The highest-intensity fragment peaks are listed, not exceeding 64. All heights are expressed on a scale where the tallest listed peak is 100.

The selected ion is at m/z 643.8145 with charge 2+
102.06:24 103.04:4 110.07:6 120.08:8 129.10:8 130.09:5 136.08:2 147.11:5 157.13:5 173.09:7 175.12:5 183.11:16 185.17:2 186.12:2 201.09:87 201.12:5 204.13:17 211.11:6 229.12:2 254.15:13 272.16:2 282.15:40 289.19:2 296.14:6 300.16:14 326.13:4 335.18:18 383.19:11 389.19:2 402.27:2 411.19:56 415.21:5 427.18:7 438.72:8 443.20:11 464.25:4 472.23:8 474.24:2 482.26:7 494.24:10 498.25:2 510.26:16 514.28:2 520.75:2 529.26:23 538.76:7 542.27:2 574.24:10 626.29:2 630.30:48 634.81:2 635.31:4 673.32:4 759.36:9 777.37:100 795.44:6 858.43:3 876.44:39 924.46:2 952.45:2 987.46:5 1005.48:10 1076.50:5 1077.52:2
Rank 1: (pyro)-QVAEVFTGHMGK, firm, 99%
Formula: C57H87N15O17S; Explained intensity: 90%; Bond coverage: 10 of 11; Species: Homo sapiens; Order not fixed by the main ion series: Q1-V2
Matched peaks: imm(E) (102.06), imm(H) (110.07), imm(F) (120.08), y1-18 (129.10), y1-17 (130.09), y1 (147.11), int(AE-28) (173.09), a2 (183.11), y2-18 (186.12), int(AE) (201.09), int(EV-28) (201.12), y2 (204.13), b2 (211.11), int(EV) (229.12), a3 (254.15), b3 (282.15), int(TGH) (296.14), int(VAE) (300.16), int(GHM) (326.13), y3 (335.18), a4 (383.19), y7(2+) (389.19), b4 (411.19), int(TGHM) (427.18), y8(2+) (438.72), int(FTGH) (443.20), y4 (472.23), a5 (482.26), y9-18(2+) (494.24), b5 (510.26), y5 (529.26), y10(2+) (538.76), y6 (630.30), precursor-18(2+) (634.81), precursor-17(2+) (635.31), y7-18 (759.36), y7 (777.37), y8-18 (858.43), y8 (876.44), a9 (924.46), b9 (952.45), y9-18 (987.46), y9 (1005.48)

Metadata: Origin (species): Homo sapiens. The fragments were produced by HCD.